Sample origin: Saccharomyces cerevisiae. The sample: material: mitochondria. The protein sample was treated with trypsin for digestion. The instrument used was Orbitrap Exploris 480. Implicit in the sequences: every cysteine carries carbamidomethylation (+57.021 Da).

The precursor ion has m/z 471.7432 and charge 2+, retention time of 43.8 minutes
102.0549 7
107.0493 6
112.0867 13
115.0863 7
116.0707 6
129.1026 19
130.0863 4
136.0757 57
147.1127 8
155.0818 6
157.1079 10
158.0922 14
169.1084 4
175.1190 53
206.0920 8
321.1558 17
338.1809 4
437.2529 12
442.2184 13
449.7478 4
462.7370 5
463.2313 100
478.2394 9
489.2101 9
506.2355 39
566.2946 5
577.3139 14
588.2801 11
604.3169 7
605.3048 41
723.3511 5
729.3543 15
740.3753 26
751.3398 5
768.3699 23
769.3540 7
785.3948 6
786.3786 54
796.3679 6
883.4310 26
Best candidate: RGYQ[+0.9840]VYR
Match confidence: almost certain
Alternative assignments: none found
Mods: deamidation on Q4; Chemical formula: C42H63N13O12; Theoretical neutral mass: 941.4719 Da; Precursor error: -0.1 ppm; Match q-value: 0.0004; Source protein: Cytochrome c1, heme protein, mitochondrial (CYT1, P07143); Protein's organism: Saccharomyces cerevisiae; Neutral mass: 941.472 Da
Peak annotations:
175.1190	y1
338.1809	y2
437.2529	y3
566.2946	y4
729.3543	y5
786.3786	y6
506.2355	b4
605.3048	b5
768.3699	b6
157.1079	y1-18
158.0922	y1-17
321.1558	y2-17
769.3540	y6-17
489.2101	b4-17
588.2801	b5-17
751.3398	b6-17
478.2394	a4
577.3139	a5
740.3753	a6
462.7370	p-18^2
463.2313	p-17^2
112.0867	Imm-R-17
136.0757	Imm-Y